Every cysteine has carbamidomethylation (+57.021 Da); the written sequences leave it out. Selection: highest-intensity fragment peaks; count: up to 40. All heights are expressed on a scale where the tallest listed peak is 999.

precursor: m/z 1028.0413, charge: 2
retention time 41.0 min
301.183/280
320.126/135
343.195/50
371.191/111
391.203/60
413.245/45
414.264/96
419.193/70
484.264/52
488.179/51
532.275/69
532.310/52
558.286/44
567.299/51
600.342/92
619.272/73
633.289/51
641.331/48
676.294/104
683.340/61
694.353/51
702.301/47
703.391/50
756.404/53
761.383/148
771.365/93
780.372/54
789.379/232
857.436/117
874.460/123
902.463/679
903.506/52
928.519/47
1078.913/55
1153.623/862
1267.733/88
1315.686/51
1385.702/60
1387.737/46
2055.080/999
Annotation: y6 600.342 | y10 928.519 | y12 +PQ 1153.623 | b3 +FDG 320.126 | b4 +V 419.193 | b6 +AE 619.272 | b7 +G 676.294 | b8 +L 789.379 | b9 +I 902.463 | b8-H2O 771.365 | a8 761.383 | precursor 2055.080 | int AEGL 371.191
Best candidate: FDGVAEGLIPQSAAVEGLPGK, probability 99%
Theoretical neutral mass: 2054.0684 Da
Intensity explained: 66%
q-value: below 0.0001
From protein: DUF4139 domain-containing protein (CCNA_01089, A0A0H3C7A5)
Protein positions: 115-135
Taxon: Caulobacter vibrioides
Precursor neutral mass: 2054.068 Da
Order taken from the database: F1-G3, A5-E6, P10-Q11, S12-V15, E16-K21

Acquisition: The sample is from Caulobacter vibrioides NA1000. Experimental condition: strain: NA1000; material: whole cells. The protease used was trypsin. What were the spectra measured on? timsTOF Pro.